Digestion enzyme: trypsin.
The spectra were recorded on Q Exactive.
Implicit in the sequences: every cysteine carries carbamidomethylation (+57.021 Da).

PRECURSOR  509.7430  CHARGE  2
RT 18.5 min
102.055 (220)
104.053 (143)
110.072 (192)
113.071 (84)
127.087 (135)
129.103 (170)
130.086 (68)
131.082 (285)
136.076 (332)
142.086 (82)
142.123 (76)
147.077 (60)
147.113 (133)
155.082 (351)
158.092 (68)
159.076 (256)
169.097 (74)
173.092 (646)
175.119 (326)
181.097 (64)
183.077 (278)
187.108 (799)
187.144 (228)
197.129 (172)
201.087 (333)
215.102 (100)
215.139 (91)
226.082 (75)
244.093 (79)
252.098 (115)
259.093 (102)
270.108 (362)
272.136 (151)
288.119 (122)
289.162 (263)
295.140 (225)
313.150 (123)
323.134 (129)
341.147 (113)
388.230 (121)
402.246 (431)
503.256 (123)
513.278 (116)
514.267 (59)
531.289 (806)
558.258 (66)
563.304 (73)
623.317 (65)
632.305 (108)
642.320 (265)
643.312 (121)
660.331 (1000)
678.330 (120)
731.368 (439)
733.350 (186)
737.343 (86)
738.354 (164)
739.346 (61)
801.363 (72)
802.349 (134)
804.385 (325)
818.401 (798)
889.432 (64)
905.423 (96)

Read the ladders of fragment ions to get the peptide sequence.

At charge 2+, a precursor m/z of 509.7430 gives a neutral mass of 1017.471 Da.

y fragments, read from the C-terminus, starting with one water and one proton (19.018):
y1 175.119: +156.101 = R
y2 289.162: +114.043 = N
y3 402.246: +113.084 = L/I
y4 531.289: +129.043 = E
y5 660.331: +129.042 = E
y6 731.368: +71.037 = A
y7 818.401: +87.033 = S
y8 889.432: +71.031 = A
From: last y ion; to: whole peptide (MH+); difference: 129.05 = E

b-ion series, N-terminus onward, starting at 1.007 (a proton):
b2 201.087: +200.080 = a gap that may be A + E (this step gives no order)
b3 288.119: +87.032 = S

EASAEELNR, calculated mass 1017.473 Da, is the peptide that was matched. Note that the steps do not separate L from I.

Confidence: 99%
Peak assignments: y5 660.331, y4 531.289, y7 818.401, a2 173.092, y6 731.368, y3 402.246, b3-H2O 270.108, b2 201.087, y1 175.119, AS-CO internal 131.082, b2-H2O 183.077, y5-H2O 642.320, y2 289.162, AS internal 159.076, a1 102.055, y2-NH3 272.136, b3 288.119, y4-H2O 513.278, b4-H2O 341.147, EE internal 259.093, y1-NH3 158.092, y8 889.432, y4-NH3 514.267